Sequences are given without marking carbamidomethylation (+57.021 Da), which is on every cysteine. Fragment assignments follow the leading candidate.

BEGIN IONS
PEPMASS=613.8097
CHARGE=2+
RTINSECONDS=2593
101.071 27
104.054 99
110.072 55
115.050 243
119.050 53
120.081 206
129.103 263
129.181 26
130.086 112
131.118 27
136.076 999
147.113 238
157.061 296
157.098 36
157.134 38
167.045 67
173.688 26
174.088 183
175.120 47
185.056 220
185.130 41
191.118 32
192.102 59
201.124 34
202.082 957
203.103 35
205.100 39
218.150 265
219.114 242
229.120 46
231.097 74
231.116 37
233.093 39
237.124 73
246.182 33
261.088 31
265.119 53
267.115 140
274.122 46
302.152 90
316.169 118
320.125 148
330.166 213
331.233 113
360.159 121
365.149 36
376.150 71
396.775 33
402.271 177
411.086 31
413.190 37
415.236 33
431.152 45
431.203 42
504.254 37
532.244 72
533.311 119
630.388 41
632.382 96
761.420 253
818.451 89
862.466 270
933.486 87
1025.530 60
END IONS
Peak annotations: 147.113 y1 | 218.150 y2 | 331.233 y3 | 402.271 y4 | 533.311 y5 | 632.382 y6 | 761.420 y7 | 862.466 y8 | 1025.530 y9 | 202.082 b2 | 365.149 b3 | 129.103 y1-H2O | 130.086 y1-NH3 | 201.124 y2-NH3 | 185.056 b2-NH3 | 174.088 a2 | 157.134 int(AL-CO) | 185.130 int(AL) | 203.103 int(TE-CO) | 229.120 int(EV) | 231.097 int(TE) | 231.116 int(VM) | 237.124 int(YT-CO) | 265.119 int(YT) | 302.152 int(VMA) | 316.169 int(MAL) | 330.166 int(TEV) | 360.159 int(EVM) | 415.236 int(VMAL) | 104.054 immonium M | 136.076 immonium Y
Match: SNYTEVMALAK
Confidence in the match: confident, 99%
Competing matches: none
Modifications: none
Precursor error: +2.9 ppm
Cleavages seen: 9 of 10
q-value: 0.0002
Order not fixed by the main ion series: S1-N2

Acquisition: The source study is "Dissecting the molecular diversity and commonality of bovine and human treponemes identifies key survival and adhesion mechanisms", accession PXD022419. The sample: organism: Treponema pedis; material: cell pellet. Cleaved with trypsin. The data come from Q Exactive.